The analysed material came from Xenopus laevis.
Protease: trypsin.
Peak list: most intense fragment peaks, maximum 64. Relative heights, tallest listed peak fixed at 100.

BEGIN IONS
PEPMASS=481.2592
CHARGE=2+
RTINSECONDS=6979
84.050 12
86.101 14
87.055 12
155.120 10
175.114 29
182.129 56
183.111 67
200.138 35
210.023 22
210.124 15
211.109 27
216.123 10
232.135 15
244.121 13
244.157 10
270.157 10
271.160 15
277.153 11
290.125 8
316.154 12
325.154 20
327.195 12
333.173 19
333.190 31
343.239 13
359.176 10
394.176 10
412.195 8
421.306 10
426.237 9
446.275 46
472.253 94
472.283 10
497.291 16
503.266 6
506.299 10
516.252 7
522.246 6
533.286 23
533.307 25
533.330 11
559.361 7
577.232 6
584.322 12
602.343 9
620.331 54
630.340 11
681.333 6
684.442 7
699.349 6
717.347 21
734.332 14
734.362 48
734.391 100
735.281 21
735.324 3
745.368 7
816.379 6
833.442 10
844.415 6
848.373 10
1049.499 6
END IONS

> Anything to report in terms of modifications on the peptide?
No.

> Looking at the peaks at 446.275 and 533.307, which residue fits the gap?
The peaks are 87.032 apart, matching serine (S) with residue mass 87.032.

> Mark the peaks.
175.114 -> y1; 232.135 -> y2; 333.190 -> y3; 446.275 -> y4; 533.307 -> y5; 620.331 -> y6; 734.391 -> y7; 833.442 -> y8; 516.252 -> b5; 316.154 -> y3-NH3; 602.343 -> y6-H2O; 717.347 -> y7-NH3; 359.176 -> y7-NH3 2+; 210.124 -> b2-H2O; 211.109 -> b2-NH3; 325.154 -> b3-NH3; 412.195 -> b4-NH3; 200.138 -> a2; 472.253 -> parent-H2O 2+; 87.055 -> imm. N

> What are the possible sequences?
QVNSSLTGR
Conf.: confident, 99%

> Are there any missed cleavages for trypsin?
Zero.

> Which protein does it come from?
Di-N-acetylchitobiase (ctbs.S, Q7SX80), residues 284 to 292; number of other genes with the same peptide: 2.